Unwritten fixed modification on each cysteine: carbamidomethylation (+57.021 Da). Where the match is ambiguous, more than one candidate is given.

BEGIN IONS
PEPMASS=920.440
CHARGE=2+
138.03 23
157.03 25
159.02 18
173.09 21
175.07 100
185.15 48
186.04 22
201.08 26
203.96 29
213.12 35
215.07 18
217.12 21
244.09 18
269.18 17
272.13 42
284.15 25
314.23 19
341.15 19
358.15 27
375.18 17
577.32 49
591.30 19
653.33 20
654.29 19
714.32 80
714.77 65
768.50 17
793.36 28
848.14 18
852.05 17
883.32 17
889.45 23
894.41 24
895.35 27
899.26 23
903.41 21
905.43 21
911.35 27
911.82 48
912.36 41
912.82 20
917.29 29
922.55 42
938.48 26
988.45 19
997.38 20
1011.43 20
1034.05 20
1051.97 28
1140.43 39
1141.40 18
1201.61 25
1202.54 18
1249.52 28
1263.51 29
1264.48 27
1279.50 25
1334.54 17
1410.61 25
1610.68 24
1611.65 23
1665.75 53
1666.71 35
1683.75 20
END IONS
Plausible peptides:
1) VLAEMREQYE[Methyl]AMAER, 70%
2) VLAEMRE[Methyl]QYEAMAER, 15%
Protein's organism: Homo sapiens; Neutral mass: 1838.865 Da
Peaks accounted for for the first candidate: y1-H2O (157.03) | y1 (175.07) | a2 (185.15) | b2 (213.12) | b3 (284.15) | y3-NH3 (358.15) | y3 (375.18) | y5 (577.32) | y11(2+) (714.32) | y7 (883.32) | prec-H2O(2+) (911.82) | prec-NH3(2+) (912.36) | y8 (1011.43) | y9 (1140.43) | y9 M+1 (1141.40) | b10 (1263.51) | b10 M+1 (1264.48) | y10-NH3 (1279.50) | b11 (1334.54) | y11-NH3 (1410.61) | y13-NH3 (1610.68) | y13-NH3 M+1 (1611.65) | b14 (1665.75) | b14 M+1 (1666.71)

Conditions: Organism: Homo sapiens. Experimental condition: material: cervical cytology cells (ThinPrep liquid-based sample); method: Orbitrap Fusion, DDA. Cleaved with trypsin. MS2 resolution: low (0.5 m/z tolerance).